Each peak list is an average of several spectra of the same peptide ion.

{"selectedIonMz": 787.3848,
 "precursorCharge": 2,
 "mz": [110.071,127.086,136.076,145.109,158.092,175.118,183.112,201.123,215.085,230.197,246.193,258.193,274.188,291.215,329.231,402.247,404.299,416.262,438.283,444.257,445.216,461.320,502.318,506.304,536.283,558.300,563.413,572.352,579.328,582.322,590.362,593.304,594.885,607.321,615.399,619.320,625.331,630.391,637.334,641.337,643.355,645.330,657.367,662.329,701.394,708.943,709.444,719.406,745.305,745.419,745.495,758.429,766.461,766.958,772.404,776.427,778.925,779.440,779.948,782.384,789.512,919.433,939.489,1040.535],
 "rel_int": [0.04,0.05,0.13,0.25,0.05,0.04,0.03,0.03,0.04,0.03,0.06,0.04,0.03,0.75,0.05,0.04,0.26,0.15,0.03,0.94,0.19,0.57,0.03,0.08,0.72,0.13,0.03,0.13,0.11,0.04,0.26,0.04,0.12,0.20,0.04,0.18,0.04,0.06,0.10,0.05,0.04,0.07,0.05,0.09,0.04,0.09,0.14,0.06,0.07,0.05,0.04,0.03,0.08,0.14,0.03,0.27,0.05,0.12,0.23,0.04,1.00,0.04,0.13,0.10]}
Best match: [iTRAQ4plex]-Q[Gln->pyro-Glu]YDTYGEEGLK[iTRAQ4plex], 99%
Intensity explained: 32%; Bond coverage: 8 of 10
What each peak is: imm Y = 136.076; tag ion = 145.109; y(1)-17 = 274.188; y(1) = 291.215; y(2) = 404.299; y(3) = 461.320; y(4)-18 = 572.352; y(4) = 590.362; y(5)-18 = 701.394; y(5) = 719.406; y(6) = 776.427; y(7) = 939.489; y(8) = 1040.535

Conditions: Organism: Plasmodium falciparum. Peptide fragmentation: HCD.